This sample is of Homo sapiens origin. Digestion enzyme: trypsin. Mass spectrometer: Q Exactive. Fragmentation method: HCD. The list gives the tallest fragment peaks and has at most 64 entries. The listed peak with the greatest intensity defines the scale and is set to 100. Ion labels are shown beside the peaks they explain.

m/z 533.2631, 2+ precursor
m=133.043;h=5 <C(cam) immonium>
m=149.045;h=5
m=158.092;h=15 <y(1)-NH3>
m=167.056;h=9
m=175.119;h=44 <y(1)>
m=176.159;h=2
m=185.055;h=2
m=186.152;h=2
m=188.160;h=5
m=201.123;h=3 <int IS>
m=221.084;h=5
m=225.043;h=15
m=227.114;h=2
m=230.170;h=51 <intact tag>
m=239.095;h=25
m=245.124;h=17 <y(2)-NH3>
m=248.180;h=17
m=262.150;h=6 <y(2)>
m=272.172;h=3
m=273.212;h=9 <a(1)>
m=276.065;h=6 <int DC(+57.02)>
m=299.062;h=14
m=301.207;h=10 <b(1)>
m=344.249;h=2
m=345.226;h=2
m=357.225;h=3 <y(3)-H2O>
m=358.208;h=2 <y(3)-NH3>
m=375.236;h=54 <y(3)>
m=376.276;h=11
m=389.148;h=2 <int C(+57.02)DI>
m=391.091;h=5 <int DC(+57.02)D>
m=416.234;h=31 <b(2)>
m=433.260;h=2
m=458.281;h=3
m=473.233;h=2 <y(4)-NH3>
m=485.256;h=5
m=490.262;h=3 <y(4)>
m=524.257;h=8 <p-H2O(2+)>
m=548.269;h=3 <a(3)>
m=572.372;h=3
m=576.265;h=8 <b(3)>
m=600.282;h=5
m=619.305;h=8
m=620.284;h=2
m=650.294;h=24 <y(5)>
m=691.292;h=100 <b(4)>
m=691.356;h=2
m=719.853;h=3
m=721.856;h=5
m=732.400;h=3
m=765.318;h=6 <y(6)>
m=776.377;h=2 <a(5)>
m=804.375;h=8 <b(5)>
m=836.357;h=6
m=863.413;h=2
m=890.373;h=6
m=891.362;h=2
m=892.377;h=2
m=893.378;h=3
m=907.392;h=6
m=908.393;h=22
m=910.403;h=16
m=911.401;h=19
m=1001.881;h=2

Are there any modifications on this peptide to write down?
Yes. What should be reported: a TMT 6/10/11-plex tag on the N-terminus and carbamidomethylation on C3.

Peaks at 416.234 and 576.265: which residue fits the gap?
The peaks are 160.031 apart, matching cysteine (C) with carbamidomethylation with residue mass 160.031.

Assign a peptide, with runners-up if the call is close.
(+229.16)-ADC(+57.02)DISR
Confidence: firm